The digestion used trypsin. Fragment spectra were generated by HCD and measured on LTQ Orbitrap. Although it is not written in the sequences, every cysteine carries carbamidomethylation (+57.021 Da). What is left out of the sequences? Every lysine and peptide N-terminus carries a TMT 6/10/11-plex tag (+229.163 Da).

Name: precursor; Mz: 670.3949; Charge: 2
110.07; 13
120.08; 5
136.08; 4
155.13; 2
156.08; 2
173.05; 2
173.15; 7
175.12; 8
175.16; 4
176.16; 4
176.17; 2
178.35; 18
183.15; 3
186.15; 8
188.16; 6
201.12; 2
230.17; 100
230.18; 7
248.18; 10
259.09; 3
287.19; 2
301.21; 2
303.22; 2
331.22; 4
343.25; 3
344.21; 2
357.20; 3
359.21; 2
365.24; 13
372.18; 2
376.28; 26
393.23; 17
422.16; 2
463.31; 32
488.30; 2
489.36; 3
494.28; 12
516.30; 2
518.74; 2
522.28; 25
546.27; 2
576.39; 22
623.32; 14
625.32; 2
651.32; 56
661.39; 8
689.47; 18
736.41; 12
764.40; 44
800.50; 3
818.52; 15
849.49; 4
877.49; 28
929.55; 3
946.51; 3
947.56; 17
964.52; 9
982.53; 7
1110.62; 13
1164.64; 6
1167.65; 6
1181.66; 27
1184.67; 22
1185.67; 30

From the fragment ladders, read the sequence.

Taking the precursor at m/z 670.3949 with its charge of 2+, we get a neutral mass of 1338.775 Da.

y ions in order from the C-terminus, measured from water plus a proton (19.018):
y1 376.28: +357.26 = K(+229.16)
y2 463.31: +87.03 = S
y3 576.39: +113.08 = L/I
y4 689.47: +113.08 = L/I
y5 818.52: +129.05 = E
y6 947.56: +129.04 = E
From: last y ion; to: whole peptide (MH+); difference: 392.22 = Y with the terminal +229.16

Take a proton (1.007) as the start and read the b series from the N-terminus:
b1 393.23: +392.22 = Y with the terminal +229.16
b2 522.28: +129.05 = E
b3 651.32: +129.04 = E
b4 764.40: +113.08 = L/I
b5 877.49: +113.09 = L/I
b6 964.52: +87.03 = S
Subtracting water and the last b ion from MH+: 357.25 = K(+229.16)

Peptide matched to the spectrum: YEELLSK, computed mass 1338.780 Da. Telling L from I takes more than these masses.

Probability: 99%
Identified fragments: 230.17 [tag ion], 651.32 [b3+], 764.40 [b4+], 463.31 [y2+], 877.49 [b5+], 376.28 [y1+], 522.28 [b2+], 576.39 [y3+], 689.47 [y4+], 393.23 [b1+], 947.56 [y6+], 818.52 [y5+], 623.32 [a3+], 365.24 [a1+], 736.41 [a4+], 494.28 [a2+], 964.52 [b6+], 661.39 [parent-H2O++], 136.08 [imm(Y)], 849.49 [a5+], 259.09 [EE internal], 800.50 [y5-H2O+], 946.51 [b6-H2O+], 929.55 [y6-H2O+], 201.12 [LS internal], 372.18 [EEL internal]